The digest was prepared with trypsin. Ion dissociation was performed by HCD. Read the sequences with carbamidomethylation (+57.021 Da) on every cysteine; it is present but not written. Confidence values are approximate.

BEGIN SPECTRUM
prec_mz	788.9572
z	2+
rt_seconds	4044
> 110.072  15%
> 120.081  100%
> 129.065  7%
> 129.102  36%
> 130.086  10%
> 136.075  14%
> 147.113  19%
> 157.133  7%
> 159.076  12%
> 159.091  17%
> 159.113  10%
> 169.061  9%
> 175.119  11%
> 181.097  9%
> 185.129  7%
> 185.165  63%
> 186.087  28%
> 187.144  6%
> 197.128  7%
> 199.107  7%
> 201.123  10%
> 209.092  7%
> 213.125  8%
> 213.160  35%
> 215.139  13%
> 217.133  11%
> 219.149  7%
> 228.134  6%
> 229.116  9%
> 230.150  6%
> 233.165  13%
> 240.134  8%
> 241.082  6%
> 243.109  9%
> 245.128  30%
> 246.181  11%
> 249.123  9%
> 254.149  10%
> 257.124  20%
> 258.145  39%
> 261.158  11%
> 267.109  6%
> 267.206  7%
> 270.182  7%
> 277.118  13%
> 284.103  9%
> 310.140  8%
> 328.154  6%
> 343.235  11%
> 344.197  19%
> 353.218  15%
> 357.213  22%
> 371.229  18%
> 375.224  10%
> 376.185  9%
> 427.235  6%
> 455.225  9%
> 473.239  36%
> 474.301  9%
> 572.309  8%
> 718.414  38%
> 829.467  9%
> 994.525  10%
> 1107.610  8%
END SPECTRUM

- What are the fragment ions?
  y1 +K 147.113; y2 +V 246.181; y3 +E 375.224; y6 +PFV 718.414; y8 +FE 994.525; y9 +L 1107.610; b2 +VL 213.160; b4 +TG 371.229; y1-H2O 129.102; y1-NH3 130.086; y3-H2O 357.213; b4-H2O 353.218; a2 185.165; a4 343.235; internal TGV-H2O 240.134; internal TGV 258.145; internal GVL 270.182; internal PFV 344.197; internal FVE 376.185; internal EPFV 473.239; internal PFVEV 572.309; imm. F 120.081

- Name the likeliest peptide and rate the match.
  VLTGVLFEPFVEVK
Estimated probability: 0.90